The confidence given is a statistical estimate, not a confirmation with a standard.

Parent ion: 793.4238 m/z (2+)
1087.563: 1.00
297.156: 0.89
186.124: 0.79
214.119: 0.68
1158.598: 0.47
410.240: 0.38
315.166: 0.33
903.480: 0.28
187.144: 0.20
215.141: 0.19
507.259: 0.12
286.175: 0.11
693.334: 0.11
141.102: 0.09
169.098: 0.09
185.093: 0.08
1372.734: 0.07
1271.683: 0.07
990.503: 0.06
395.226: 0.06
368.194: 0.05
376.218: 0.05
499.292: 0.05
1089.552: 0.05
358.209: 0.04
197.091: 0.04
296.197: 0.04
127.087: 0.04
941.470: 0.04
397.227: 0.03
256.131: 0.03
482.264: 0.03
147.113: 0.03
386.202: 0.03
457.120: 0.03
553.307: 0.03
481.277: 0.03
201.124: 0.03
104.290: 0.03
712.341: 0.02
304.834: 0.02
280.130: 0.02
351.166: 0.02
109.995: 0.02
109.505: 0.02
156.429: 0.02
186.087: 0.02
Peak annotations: y1 +K (147.113), y3 +QT (376.218), y4 +M (507.259), y5 +W (693.334), y7 +PL (903.480), y8 +S (990.503), y9 +P (1087.563), y10 +A (1158.598), y11 +I (1271.683), y12 +T (1372.734), b2 +NV (214.119), b3 +T (315.166), b5 +IA (499.292), y3-18 (358.209), b2-17 (197.091), b3-18 (297.156), b4-18 (410.240), b5-18 (481.277), b5-17 (482.264), a2 (186.124), internal-AP-28 (141.102), internal-AP (169.098), internal-PS (185.093), internal-TI-28 (187.144), internal-VT (201.124), internal-TI (215.141), internal-APS (256.131), internal-TIA (286.175), internal-PSPL (395.226), internal-PLW (397.227)
ID: NVTIAPSPLWMQTK 0.99
Chemical formula: C72H116N18O20S
Monoisotopic mass: 1584.8334 Da
Precursor error: -0.2 ppm
From protein: Phenylalanine--tRNA ligase beta subunit (pheT, P17922)
Residues: 232-245
Protein's organism: Bacillus subtilis
Neutral mass: 1584.833 Da
Residues the ladder does not order: N1-V2, P8-L9, Q12-T13

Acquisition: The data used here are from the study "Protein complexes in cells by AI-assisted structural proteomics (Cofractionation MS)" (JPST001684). Source species: Bacillus subtilis subsp. subtilis str. 168. Recorded for this sample: strain: 168. Proteins were subjected to digestion with trypsin. MS/MS acquired on Q Exactive.